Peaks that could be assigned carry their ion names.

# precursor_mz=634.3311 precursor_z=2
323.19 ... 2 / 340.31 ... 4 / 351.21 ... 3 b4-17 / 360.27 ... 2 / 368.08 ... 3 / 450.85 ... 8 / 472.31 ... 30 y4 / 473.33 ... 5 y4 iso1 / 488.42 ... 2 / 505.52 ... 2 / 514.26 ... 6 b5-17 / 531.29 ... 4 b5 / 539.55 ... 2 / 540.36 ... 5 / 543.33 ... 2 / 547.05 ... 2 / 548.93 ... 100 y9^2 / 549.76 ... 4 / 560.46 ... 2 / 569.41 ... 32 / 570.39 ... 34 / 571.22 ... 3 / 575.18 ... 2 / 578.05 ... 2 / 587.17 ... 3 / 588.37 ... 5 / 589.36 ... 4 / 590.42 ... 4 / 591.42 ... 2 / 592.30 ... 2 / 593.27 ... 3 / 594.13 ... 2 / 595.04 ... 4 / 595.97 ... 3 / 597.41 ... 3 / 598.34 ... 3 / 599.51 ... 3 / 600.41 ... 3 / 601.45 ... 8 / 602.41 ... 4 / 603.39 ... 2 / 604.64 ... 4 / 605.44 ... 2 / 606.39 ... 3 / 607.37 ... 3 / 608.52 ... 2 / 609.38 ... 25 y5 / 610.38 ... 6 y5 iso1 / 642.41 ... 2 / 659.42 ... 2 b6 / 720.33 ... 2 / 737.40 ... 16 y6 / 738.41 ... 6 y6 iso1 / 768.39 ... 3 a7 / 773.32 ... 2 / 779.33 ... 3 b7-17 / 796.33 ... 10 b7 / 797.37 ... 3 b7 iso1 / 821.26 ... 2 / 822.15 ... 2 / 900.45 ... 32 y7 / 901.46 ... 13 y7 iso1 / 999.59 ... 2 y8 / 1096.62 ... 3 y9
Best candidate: GNPVYQHPVTR
Match probability: 99%
Mods: none
Formula: C56H86N18O16
Theoretical neutral mass: 1266.6469 Da
Mass error: +0.6 ppm
Source protein: WW domain-containing protein (TCDM_04339, V5BQZ1)
Protein positions: 1355-1365
Measured neutral mass: 1266.648 Da
Order not shown by the fragments: G1-N2, P8-R11

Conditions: Species sampled: Trypanosoma cruzi Dm28c. Conditions of this sample: strain: Dm28c; treatment: pull-down bait TcSub2. The protease used was trypsin. Instrument for these spectra: LTQ Orbitrap XL ETD. Fragments were measured at unit resolution, so match them within 0.5 m/z.